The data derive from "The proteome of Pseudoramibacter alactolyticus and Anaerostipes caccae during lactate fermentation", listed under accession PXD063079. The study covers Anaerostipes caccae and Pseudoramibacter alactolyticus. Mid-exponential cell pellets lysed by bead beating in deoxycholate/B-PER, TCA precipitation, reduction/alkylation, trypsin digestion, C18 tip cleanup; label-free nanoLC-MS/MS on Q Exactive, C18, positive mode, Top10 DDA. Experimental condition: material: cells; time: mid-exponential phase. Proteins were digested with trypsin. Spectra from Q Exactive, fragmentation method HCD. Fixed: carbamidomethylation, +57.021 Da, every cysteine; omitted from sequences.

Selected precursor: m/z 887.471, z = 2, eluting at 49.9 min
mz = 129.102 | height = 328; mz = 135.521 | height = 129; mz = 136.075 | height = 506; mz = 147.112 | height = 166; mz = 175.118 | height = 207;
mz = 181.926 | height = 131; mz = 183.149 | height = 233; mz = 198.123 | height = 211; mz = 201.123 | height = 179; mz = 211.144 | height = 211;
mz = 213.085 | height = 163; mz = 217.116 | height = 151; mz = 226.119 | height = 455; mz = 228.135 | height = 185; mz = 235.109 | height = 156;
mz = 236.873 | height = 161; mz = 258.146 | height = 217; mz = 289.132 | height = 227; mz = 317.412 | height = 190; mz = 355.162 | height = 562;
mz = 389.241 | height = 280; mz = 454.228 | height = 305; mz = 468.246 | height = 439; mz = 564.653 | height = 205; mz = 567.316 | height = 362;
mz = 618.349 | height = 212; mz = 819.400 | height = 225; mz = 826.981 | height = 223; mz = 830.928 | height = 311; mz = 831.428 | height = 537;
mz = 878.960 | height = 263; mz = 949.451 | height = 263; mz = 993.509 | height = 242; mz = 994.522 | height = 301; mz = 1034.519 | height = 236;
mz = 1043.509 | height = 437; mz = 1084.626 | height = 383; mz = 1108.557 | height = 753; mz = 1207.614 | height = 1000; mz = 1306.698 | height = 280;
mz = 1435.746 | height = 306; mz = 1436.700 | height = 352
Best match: LPQEVVDFDIQTIEK, probability 0.99
Calculated mass: 1772.9196 Da
Share of listed intensity explained: 62%
Bond coverage: 10 of 14
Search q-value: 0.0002
Neutral mass: 1772.927 Da
Order not shown by the fragments: D7-D9, Q11-T12, I13-E14
Ion assignments:
mz = 129.102 | height = 328 | assignment = y1-H2O+; mz = 135.521 | height = 129 | assignment = unassigned; mz = 136.075 | height = 506 | assignment = unassigned; mz = 147.112 | height = 166 | assignment = y1+; mz = 175.118 | height = 207 | assignment = unassigned;
mz = 181.926 | height = 131 | assignment = unassigned; mz = 183.149 | height = 233 | assignment = a2+; mz = 198.123 | height = 211 | assignment = int(PQ-CO); mz = 201.123 | height = 179 | assignment = unassigned; mz = 211.144 | height = 211 | assignment = b2+;
mz = 213.085 | height = 163 | assignment = unassigned; mz = 217.116 | height = 151 | assignment = unassigned; mz = 226.119 | height = 455 | assignment = int(PQ); mz = 228.135 | height = 185 | assignment = unassigned; mz = 235.109 | height = 156 | assignment = unassigned;
mz = 236.873 | height = 161 | assignment = unassigned; mz = 258.146 | height = 217 | assignment = y2-H2O+; mz = 289.132 | height = 227 | assignment = unassigned; mz = 317.412 | height = 190 | assignment = unassigned; mz = 355.162 | height = 562 | assignment = int(PQE);
mz = 389.241 | height = 280 | assignment = y3+; mz = 454.228 | height = 305 | assignment = int(PQEV); mz = 468.246 | height = 439 | assignment = b4+; mz = 564.653 | height = 205 | assignment = unassigned; mz = 567.316 | height = 362 | assignment = b5+;
mz = 618.349 | height = 212 | assignment = y5+; mz = 819.400 | height = 225 | assignment = unassigned; mz = 826.981 | height = 223 | assignment = unassigned; mz = 830.928 | height = 311 | assignment = y14++; mz = 831.428 | height = 537 | assignment = y14++ M+1;
mz = 878.960 | height = 263 | assignment = precursor-NH3++; mz = 949.451 | height = 263 | assignment = unassigned; mz = 993.509 | height = 242 | assignment = unassigned; mz = 994.522 | height = 301 | assignment = unassigned; mz = 1034.519 | height = 236 | assignment = unassigned;
mz = 1043.509 | height = 437 | assignment = b9+; mz = 1084.626 | height = 383 | assignment = unassigned; mz = 1108.557 | height = 753 | assignment = y9+; mz = 1207.614 | height = 1000 | assignment = y10+; mz = 1306.698 | height = 280 | assignment = y11+;
mz = 1435.746 | height = 306 | assignment = y12+; mz = 1436.700 | height = 352 | assignment = unassigned